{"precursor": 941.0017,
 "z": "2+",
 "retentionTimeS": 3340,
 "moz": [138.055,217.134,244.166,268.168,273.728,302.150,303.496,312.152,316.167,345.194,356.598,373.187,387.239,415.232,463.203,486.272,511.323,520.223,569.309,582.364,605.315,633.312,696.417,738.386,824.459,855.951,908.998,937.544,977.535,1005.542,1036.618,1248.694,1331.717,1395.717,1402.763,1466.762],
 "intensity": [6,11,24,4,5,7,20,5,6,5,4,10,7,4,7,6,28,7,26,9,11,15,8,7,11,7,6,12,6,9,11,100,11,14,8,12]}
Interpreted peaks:
  244.166 y2+ +PK
  511.323 y5+ +PGL
  582.364 y6+ +A
  696.417 y7+ +N
  824.459 y8+ +Q
  937.544 y9+ +I
  1036.618 y10+ +V
  1248.694 y12+ +PD
  1395.717 y13+ +M(+15.99)
  1466.762 y14+ +A
  855.951 y16++ +PF
  268.168 b3+ +IGP
  415.232 b4+ +F
  486.272 b5+ +A
  633.312 b6+ +M(+15.99)
  1402.763 y14-CH4SO+
  569.309 b6-CH4SO+
  387.239 a4+
  605.315 a6+
  908.998 precursor-CH4SO++
  302.150 internal-GPF
  316.167 internal-PFA
  373.187 internal-GPFA
  463.203 internal-PFAM(+15.99)
Peptide call: IGPFAM(+15.99)PDVIQNAPGLPK
Match confidence: very high
Modified residues: oxidation on M6 | Monoisotopic mass: 1879.9866 Da | Explained intensity: 79% | Bond coverage: 12 of 17 | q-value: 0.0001 | From protein: Acetyl-coenzyme A synthetase (AcCoAS, Q9VP61) | Observed mass: 1879.989 Da | Order not fixed by the main ion series: I1-G2, P7-D8, P14-L16, P17-K18

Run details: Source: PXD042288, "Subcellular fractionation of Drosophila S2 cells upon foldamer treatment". Origin (species): Drosophila melanogaster. Proteins were subjected to digestion with trypsin. Instrument and fragmentation method: Q Exactive HF, HCD.